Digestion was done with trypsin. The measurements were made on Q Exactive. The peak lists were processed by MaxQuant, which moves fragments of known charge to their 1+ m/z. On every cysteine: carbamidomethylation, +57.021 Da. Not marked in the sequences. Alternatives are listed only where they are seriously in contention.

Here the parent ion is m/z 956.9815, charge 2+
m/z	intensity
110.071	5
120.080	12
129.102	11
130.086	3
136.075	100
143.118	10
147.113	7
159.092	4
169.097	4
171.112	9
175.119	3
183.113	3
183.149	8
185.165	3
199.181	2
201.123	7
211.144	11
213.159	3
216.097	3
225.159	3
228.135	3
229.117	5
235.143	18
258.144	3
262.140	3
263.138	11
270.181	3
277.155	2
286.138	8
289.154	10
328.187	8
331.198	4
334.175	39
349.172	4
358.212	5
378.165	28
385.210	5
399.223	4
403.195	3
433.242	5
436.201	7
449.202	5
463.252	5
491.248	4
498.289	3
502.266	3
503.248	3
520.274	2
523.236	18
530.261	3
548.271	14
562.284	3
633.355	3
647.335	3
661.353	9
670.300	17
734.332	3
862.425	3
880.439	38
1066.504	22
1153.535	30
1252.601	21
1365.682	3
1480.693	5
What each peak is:
136.075,imm(Y)
334.175,b3+
880.439,y8+
1153.535,y11+
378.165,int YVD
1066.504,y10+
1252.601,y12+
235.143,int YV-CO
523.236,y5+
670.300,y6+
548.271,b5+
120.080,imm(F)
263.138,int YV
211.144,int PL
129.102,y1-H2O+
143.118,a2+
661.353,b6+
171.112,b2+
183.149,int PL-CO
328.187,int VDI
436.201,y4+
147.113,y1+
201.123,int DI-CO
229.117,int DI
433.242,b4+
358.212,int PLF
491.248,int IYVD
349.172,y3+
213.159,int IV
633.355,a6+
530.261,b5-H2O+
262.140,y2+
130.086,y1-NH3+
1365.682,y13+
185.165,int IV-CO
862.425,y8-H2O+
277.155,int IY
520.274,a5+
Interpretation: GIYVDIVSGEPLFSSSDK
P(correct): 0.99
Other candidates: none
Modifications: none; Monoisotopic mass: 1911.9466 Da; Residues whose order the peaks leave open: G1-I2, G9-E10, P11-L12